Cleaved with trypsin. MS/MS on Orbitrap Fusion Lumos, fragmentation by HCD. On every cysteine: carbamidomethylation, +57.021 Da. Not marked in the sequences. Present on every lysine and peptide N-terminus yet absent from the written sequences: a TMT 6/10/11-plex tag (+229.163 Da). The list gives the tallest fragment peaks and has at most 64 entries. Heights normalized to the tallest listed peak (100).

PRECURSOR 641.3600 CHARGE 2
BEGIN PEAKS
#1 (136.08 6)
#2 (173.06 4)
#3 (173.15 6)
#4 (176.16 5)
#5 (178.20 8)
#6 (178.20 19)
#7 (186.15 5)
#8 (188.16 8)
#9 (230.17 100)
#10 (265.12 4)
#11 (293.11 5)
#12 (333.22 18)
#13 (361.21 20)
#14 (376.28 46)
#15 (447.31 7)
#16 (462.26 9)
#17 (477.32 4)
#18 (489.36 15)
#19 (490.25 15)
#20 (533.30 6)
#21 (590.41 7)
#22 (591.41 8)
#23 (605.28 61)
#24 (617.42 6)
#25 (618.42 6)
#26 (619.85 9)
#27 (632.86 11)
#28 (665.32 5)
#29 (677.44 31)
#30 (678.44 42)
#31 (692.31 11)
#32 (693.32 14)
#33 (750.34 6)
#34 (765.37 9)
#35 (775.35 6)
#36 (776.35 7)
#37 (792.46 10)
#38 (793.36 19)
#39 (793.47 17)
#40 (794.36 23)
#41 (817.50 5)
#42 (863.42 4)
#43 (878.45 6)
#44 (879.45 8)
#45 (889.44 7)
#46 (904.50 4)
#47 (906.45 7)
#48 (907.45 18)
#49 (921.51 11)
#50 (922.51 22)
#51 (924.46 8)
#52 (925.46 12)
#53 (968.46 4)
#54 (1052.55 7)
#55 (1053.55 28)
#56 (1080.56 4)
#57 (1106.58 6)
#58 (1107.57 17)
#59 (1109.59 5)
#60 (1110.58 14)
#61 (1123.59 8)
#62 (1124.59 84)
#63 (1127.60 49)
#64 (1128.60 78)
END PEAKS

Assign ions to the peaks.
{"intact tag": 230.17, "a1": 333.22, "b1": 361.21, "y1": 376.28, "a2": 462.26, "y2": 489.36, "b2": 490.25, "y3": 590.41, "b3": 605.28, "y4": 677.44, "b4": 692.31, "a5": 765.37, "b5-H2O": 775.35, "y5": 792.46, "b5": 793.36, "a6": 878.45, "b6": 906.45, "y6": 921.51}

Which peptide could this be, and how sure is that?
MEDSTLK (near certain)

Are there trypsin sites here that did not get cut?
None.

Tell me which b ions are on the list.
b1, b2, b3, b4, b5 and b6.